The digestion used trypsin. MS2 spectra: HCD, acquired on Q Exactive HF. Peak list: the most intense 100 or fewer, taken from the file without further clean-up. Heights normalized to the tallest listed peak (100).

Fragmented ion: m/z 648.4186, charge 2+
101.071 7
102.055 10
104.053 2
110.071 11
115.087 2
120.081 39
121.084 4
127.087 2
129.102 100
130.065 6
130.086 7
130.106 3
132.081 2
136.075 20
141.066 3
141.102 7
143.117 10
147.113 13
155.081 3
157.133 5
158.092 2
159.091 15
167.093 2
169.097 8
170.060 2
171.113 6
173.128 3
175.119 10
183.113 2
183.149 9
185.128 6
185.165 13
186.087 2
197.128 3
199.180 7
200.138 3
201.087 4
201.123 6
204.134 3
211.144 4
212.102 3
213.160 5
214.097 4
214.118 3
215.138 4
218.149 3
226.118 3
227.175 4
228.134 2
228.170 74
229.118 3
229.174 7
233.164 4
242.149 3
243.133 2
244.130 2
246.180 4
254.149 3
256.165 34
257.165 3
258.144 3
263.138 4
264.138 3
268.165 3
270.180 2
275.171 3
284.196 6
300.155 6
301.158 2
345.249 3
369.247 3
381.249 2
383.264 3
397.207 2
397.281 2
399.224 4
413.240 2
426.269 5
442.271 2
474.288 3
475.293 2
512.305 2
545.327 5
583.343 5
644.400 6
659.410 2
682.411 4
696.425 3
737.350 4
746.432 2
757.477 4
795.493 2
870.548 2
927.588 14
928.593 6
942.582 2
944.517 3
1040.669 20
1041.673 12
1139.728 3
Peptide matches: {"[+57.0215]-VVLGLIVAEVVK": "fairly confident, 90%"}
Calculated mass: 1294.8224 Da
Error: +0.2 ppm
Intensity explained: 60%
Backbone bonds with an ion: 11 of 11
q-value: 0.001
Measured neutral mass: 1294.823 Da
What each peak is:
| m/z | ion |
|---|---|
| 102.06 | imm(E) |
| 129.10 | a1 |
| 130.09 | y1-NH3 |
| 130.11 | a1 13C |
| 143.12 | int. LG-CO |
| 147.11 | y1 |
| 171.11 | int. LG |
| 185.17 | int. VL-CO |
| 199.18 | int. LI-CO |
| 201.09 | int. AE |
| 201.12 | int. EV-CO |
| 213.16 | int. VL |
| 227.18 | int. LI |
| 228.17 | a2 |
| 229.12 | int. EV |
| 229.17 | a2 13C |
| 246.18 | y2 |
| 256.17 | b2 |
| 270.18 | int. VLG |
| 284.20 | int. LGL |
| 300.16 | int. VAE |
| 301.16 | int. VAE 13C |
| 345.25 | y3 |
| 369.25 | b3 |
| 383.26 | int. VLGL |
| 397.28 | int. LGLI |
| 399.22 | int. VAEV |
| 413.24 | int. IVAE |
| 426.27 | b4 |
| 474.29 | y4 |
| 545.33 | y5 |
| 644.40 | y6 |
| 757.48 | y7 |
| 927.59 | y9 |
| 928.59 | y9 13C |
| 1040.67 | y10 |
| 1041.67 | y10 13C |
| 1139.73 | y11 |